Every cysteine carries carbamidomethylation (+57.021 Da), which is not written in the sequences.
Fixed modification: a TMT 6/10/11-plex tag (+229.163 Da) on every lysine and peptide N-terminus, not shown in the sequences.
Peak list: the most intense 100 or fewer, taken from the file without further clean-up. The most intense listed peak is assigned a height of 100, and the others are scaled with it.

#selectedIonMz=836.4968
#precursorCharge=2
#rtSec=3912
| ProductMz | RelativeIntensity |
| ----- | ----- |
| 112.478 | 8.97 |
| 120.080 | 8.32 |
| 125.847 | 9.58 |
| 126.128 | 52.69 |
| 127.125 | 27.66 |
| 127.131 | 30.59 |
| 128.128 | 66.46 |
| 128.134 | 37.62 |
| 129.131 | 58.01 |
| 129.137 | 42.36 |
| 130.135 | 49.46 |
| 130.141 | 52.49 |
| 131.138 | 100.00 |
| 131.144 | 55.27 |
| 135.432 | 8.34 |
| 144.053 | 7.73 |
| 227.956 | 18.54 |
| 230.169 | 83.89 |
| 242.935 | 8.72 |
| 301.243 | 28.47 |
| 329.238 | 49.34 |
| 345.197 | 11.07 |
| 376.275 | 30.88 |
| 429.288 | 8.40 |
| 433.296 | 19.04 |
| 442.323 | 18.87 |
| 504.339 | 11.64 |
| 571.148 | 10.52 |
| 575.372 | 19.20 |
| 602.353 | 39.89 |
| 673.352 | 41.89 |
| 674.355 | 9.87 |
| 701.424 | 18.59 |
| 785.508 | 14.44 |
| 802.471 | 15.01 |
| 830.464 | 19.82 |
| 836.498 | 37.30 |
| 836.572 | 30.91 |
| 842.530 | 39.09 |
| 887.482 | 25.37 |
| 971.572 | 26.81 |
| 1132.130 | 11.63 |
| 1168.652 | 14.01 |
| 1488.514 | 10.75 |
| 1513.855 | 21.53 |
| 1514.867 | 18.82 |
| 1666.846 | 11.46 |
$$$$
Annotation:
376.275: y1
433.296: y2
504.339: y3
575.372: y4
785.508: y6
842.530: y7
971.572: y8
329.238: b1
442.323: b2
602.353: b3
701.424: b4
830.464: b5
887.482: b6
1168.652: b9
301.243: a1
802.471: a5
836.498: precursor^2
230.169: intact tag
126.128: reporter
127.125: reporter
127.131: reporter
128.128: reporter
128.134: reporter
129.131: reporter
129.137: reporter
130.135: reporter
130.141: reporter
131.138: reporter
131.144: reporter
Proposed sequence: VICVEGPIAAGK
Est. probability: 0.99
Formula: C69[13C]8H132N16[15N]2O20S | Calculated monoisotopic mass: 1670.9795 Da | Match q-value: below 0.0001 | Neutral mass: 1670.979 Da | Residues whose order the peaks leave open: P7-I8

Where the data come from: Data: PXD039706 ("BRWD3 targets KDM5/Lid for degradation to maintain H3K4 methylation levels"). The sample derives from Drosophila melanogaster. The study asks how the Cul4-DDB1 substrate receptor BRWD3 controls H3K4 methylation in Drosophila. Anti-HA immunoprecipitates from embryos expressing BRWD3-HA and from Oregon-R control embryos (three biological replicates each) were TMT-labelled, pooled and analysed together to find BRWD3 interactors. The sample: material: embryos; time: 18-24 h after egg laying; extract: anti-HA immunoprecipitation; mixed conditions: BRWD3-HA IP and Oregon-R control IP, 3 replicates each. Enzymatic digestion was performed using trypsin. Instrument: Orbitrap Fusion; fragmentation: HCD.